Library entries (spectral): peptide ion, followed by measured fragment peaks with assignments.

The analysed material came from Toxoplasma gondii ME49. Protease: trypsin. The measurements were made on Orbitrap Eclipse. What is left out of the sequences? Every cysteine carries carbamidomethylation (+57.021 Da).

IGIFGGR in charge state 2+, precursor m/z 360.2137
[69.0696]=3
[70.0647]=65
[72.0803]=4
[74.0596]=3
[84.0440]=2
[84.0804]=5
[86.0959]=100 "immonium L/I"
[87.0552]=2
[91.0540]=2
[101.0706]=2
[102.0547]=2
[104.0523]=31
[105.0692]=3
[110.0707]=22
[112.0865]=4 "immonium R-NH3"
[113.0706]=2
[115.0861]=3
[116.0702]=3
[120.0804]=48 "immonium F"
[125.0708]=2
[129.1015]=4
[130.0645]=7
[130.0859]=3
[132.0802]=9
[136.0752]=9
[143.1175]=5 "a2"
[147.1125]=6
[157.1084]=2 "y1-H2O"
[157.1332]=7
[158.0928]=12 "y1-NH3"
[166.0603]=1
[167.0813]=7
[169.1335]=3
[171.1125]=5 "b2"
[172.1075]=3
[175.1187]=28 "y1"
[177.1014]=2
[184.1078]=5
[186.1243]=2
[197.1279]=2
[200.1392]=3
[201.1241]=1
[203.1189]=1
[205.0983]=2
[206.0990]=18
[212.1026]=13
[215.1140]=3 "y2-NH3"
[215.1381]=1
[227.1182]=3
[229.1302]=1
[230.0808]=5
[231.1124]=2
[233.1653]=4
[238.1238]=4
[247.1077]=5
[251.1212]=19
[251.1501]=4
[258.1235]=1
[260.1957]=2
[261.1585]=2
[272.1355]=7 "y3-NH3"
[273.1349]=3
[276.1326]=2
[279.1427]=1
[289.1620]=8 "y3"
[294.6653]=2
[299.6594]=2
[301.1293]=4
[303.1448]=2
[316.1655]=1
[321.1572]=3
[338.1828]=12
[343.1728]=2
[347.1813]=2
[348.1660]=3
[365.1944]=4
[369.1556]=1
[389.2185]=2
[392.2056]=1
[400.2109]=1
[402.1784]=2
[414.2149]=2
[417.2239]=1
[419.2041]=8 "y4-NH3"
[436.2306]=27 "y4"
[440.2051]=1
[442.2144]=1
[458.2160]=6
[475.2416]=13
[487.2919]=1
[493.2963]=1
[517.3088]=2
[518.2958]=2
[549.3167]=6 "y5"
[571.3036]=3
[588.3257]=13
[606.3365]=36 "y6"
[685.3430]=6
[702.3687]=19
[713.3386]=6
Assignment confidence: 98%

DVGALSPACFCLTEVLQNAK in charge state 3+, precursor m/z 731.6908
[109.7364]=13
[110.0708]=14
[120.0804]=100 "immonium F"
[129.1019]=32 "y1-H2O"
[133.0426]=25 "immonium C(cam)"
[136.0753]=52
[147.1132]=22 "y1"
[165.1017]=27
[169.0592]=17
[169.1337]=24
[175.1199]=25
[181.5207]=83
[183.1125]=22
[187.1073]=69 "a2"
[197.1286]=21
[199.1072]=20
[201.1235]=31 "y2-NH3"
[215.1040]=33 "b2"
[227.1022]=55
[242.1498]=30 "internal LQ"
[249.1582]=21
[256.1294]=25 "internal SPA"
[261.1585]=22
[272.1243]=52 "b3"
[276.1338]=21
[326.1703]=28
[329.1283]=42 "internal PAC"
[332.1906]=36 "y3"
[343.1626]=52 "b4"
[411.2211]=24
[460.2530]=40 "y4"
[483.3008]=21
[543.2750]=33 "b6"
[544.2864]=40
[566.3739]=38
[573.3401]=75 "y5"
[672.4087]=58 "y6"
[801.4478]=71 "y7"
[818.4935]=23
[825.9016]=51 "y14²⁺"
[892.4552]=36
[902.4982]=87 "y8"
[946.5055]=28
[1015.5685]=52 "y9"
[1062.6342]=30
[1087.5756]=32
[1131.5581]=27
[1175.6201]=32 "y10"
Assignment confidence: 90%